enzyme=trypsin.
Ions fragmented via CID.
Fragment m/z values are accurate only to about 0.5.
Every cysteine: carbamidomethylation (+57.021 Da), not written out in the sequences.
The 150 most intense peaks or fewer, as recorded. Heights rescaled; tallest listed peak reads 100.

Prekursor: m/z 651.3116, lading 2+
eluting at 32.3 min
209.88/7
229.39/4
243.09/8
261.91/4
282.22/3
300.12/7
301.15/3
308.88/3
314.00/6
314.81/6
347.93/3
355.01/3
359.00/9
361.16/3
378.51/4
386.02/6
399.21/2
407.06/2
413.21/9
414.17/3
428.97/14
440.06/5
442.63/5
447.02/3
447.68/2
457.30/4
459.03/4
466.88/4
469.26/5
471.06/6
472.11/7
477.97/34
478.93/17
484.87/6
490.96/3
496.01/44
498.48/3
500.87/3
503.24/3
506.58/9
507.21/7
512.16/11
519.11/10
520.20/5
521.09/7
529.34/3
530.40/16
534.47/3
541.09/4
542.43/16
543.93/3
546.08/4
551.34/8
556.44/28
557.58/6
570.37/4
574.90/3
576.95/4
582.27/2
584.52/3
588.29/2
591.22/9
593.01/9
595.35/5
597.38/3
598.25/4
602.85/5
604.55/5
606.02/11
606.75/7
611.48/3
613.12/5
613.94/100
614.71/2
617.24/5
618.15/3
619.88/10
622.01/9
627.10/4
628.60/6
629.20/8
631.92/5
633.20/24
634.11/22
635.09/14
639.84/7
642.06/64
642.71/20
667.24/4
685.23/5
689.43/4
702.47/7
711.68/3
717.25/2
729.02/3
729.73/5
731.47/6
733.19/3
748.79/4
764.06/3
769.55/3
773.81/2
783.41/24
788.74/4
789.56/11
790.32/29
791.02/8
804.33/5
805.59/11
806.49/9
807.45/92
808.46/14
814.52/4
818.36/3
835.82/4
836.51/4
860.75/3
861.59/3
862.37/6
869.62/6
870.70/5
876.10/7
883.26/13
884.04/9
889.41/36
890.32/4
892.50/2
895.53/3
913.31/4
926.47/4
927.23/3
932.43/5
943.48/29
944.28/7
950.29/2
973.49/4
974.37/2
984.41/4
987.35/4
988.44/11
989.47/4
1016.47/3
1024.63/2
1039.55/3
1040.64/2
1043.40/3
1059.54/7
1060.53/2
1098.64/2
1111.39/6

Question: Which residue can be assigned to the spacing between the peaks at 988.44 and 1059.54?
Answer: The spacing of 71.10 matches alanine (A), whose residue mass is 71.04.

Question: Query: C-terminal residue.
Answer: G, glycine.

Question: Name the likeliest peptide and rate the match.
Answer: LEAVVDRCPADG (prob. 0.99)

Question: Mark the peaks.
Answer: y(4) at 359.00, y(5) at 519.11, y(7) at 790.32, y(8) at 889.41, y(9) at 988.44, y(10) at 1059.54, y(10)++ at 530.40, b(2) at 243.09, b(4) at 413.21, b(7) at 783.41, b(8) at 943.48, b(10)++ at 556.44, b(11)++ at 613.94, b(8)-NH3 at 926.47, prec-H2O++ at 642.06, b(4) isotope at 414.17, y(8) isotope at 890.32, y(9) isotope at 989.47, y(10) isotope at 1060.53